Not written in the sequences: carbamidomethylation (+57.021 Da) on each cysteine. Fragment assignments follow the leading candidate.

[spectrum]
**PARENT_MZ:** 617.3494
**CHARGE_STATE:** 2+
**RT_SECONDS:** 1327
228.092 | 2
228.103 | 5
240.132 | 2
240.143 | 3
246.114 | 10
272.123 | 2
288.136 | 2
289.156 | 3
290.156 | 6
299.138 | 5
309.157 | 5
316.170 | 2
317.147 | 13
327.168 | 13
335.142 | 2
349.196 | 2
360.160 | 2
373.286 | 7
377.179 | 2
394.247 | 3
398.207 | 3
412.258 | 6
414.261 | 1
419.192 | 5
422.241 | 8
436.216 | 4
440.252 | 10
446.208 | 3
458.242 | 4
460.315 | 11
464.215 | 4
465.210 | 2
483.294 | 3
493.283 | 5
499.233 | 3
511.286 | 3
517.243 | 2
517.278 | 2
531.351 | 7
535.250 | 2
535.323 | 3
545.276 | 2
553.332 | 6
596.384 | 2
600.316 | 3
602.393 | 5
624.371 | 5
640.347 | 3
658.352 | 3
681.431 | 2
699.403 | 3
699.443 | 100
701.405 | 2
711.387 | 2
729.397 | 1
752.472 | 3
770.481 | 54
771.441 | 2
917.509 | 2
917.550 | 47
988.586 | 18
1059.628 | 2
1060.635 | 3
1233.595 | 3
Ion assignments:
- 373.286: y3
- 460.315: y4
- 531.351: y5
- 602.393: y6
- 699.443: y7
- 770.481: y8
- 917.550: y9
- 988.586: y10
- 1059.628: y11
- 317.147: b4
- 464.215: b5
- 535.250: b6
- 681.431: y7-H2O
- 752.472: y8-H2O
- 299.138: b4-H2O
- 446.208: b5-H2O
- 517.243: b6-H2O
- 327.168: internal-PAAS
- 440.252: internal-PAASI
- 1060.635: y11 iso1
Peptide call: SSAAFAPAASIIK
Match confidence: secure
Modified residues: none
Elemental formula: C56H92N14O17
Precursor error: +6.3 ppm
Bonds covered: 9 of 12
Species: Plasmodium berghei
Order taken from the database: I11-K13

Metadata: The proteins had been digested by trypsin. For these measurements the instrument was timsTOF Pro.